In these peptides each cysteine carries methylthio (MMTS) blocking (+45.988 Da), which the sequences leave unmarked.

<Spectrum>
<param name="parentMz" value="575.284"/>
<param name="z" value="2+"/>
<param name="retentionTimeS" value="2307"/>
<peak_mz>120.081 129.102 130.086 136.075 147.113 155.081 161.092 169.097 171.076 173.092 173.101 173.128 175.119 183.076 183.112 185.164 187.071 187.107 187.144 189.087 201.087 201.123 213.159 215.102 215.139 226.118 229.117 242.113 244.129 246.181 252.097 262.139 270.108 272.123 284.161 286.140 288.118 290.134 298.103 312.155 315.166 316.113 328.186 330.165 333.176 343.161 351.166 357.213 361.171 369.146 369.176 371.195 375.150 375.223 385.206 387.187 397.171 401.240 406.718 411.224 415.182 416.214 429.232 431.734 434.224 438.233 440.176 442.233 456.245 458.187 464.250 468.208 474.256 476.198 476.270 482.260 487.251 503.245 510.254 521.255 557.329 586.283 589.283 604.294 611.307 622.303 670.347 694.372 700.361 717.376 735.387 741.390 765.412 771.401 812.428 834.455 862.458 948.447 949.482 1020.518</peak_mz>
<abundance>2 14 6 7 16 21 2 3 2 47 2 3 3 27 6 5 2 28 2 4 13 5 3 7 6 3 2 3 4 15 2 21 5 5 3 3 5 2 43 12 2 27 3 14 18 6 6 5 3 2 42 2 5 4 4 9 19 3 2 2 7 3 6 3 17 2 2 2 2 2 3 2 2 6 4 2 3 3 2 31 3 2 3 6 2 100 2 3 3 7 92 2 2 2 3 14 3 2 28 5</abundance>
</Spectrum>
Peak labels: 622.303 -> y6, 735.387 -> y7, 173.092 -> a2, 298.103 -> b3-H2O, 521.255 -> y5, 949.482 -> y9, 187.107 -> DV-CO internal, 183.076 -> b2-H2O, 316.113 -> b3, 262.139 -> y2, 397.171 -> b4-H2O, 333.176 -> y3, 434.224 -> y4, 147.113 -> y1, 834.455 -> y8, 129.102 -> y1-H2O, 201.087 -> b2, 387.187 -> a4, 717.376 -> y7-H2O, 215.102 -> DV internal, 415.182 -> b4, 215.139 -> IT internal, 604.294 -> y6-H2O, 429.232 -> DVIT internal, 130.086 -> y1-NH3, 272.123 -> TST-H2O internal, 288.118 -> a3, 185.164 -> VI-CO internal, 1020.518 -> y10, 375.150 -> STAD internal, 189.087 -> TS internal, 244.129 -> y2-H2O, 361.171 -> TSTA internal, 503.245 -> y5-H2O, 401.240 -> VITS internal, 328.186 -> DVI internal, 416.214 -> y4-H2O, 286.140 -> ADV internal, 213.159 -> VI internal, 187.144 -> IT-CO internal, 510.254 -> b5-H2O, 161.092 -> TS-CO internal, 171.076 -> TS-H2O internal, 187.071 -> AD internal, 290.134 -> TST internal, 611.307 -> b6-H2O, 315.166 -> y3-H2O
Potential peptides:
1. EADVITSTADK (very high, 99%)
PTMs: none | Elemental formula: C47H80N12O21 | Theoretical neutral mass: 1148.5561 Da | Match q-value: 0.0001 | From protein: Uncharacterized protein (AXG93_2381s1380, A0A176VQ56) | Organism: Marchantia polymorpha | Neutral mass: 1148.553 Da | Stretches of unproven order: none

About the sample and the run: Origin (species): Marchantia polymorpha. Digestion protease: trypsin. The fragmentation method was HCD, and the measurements were made on Orbitrap Exploris 480.